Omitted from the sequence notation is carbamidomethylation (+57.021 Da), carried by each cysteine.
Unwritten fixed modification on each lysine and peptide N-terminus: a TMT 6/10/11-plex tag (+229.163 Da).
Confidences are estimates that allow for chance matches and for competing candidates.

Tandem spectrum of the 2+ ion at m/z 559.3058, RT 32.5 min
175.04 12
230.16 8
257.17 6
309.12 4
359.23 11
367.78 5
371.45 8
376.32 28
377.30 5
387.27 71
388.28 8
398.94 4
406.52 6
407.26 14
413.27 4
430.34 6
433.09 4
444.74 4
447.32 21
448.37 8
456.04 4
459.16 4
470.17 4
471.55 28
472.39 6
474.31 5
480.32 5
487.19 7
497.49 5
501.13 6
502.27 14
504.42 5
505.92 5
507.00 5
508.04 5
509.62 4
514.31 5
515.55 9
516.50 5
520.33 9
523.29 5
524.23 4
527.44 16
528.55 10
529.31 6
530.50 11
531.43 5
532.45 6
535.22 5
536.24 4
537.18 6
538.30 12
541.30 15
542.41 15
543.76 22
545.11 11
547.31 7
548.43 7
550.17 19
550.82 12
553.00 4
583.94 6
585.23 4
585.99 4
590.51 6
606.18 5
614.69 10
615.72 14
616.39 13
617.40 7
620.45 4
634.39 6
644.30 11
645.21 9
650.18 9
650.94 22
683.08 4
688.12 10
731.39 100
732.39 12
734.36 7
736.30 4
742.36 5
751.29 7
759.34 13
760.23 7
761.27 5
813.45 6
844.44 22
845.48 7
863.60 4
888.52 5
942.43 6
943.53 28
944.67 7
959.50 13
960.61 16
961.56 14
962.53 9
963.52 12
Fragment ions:
* 175.04 = y1
* 387.27 = y3
* 502.27 = y4
* 759.34 = y6
* 359.23 = b1
* 487.19 = b2
* 616.39 = b3
* 731.39 = b4
* 844.44 = b5
* 943.53 = b6
* 257.17 = y2-NH3
* 742.36 = y6-NH3
* 470.17 = b2-NH3
* 550.17 = precursor-H2O++
* 388.28 = y3 iso1
* 732.39 = b4 iso1
* 760.23 = y6 iso1
* 845.48 = b5 iso1
* 944.67 = b6 iso1
Best candidate: EQEDIVR, highly likely, 95%
Theoretical neutral mass: 1116.5978 Da | Explained intensity: 35% | Bond coverage: 6 of 6 | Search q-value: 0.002 | Observed mass: 1116.597 Da | Order not fixed by the main ion series: none

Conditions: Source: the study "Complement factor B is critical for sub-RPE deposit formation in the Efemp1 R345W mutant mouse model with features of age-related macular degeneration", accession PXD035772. Source organism: Mus musculus. The digesting enzyme was trypsin. The instrument in this experiment was Orbitrap Fusion Lumos; ions were fragmented by CID. Fragment masses are of low resolution, good to about 0.5 m/z.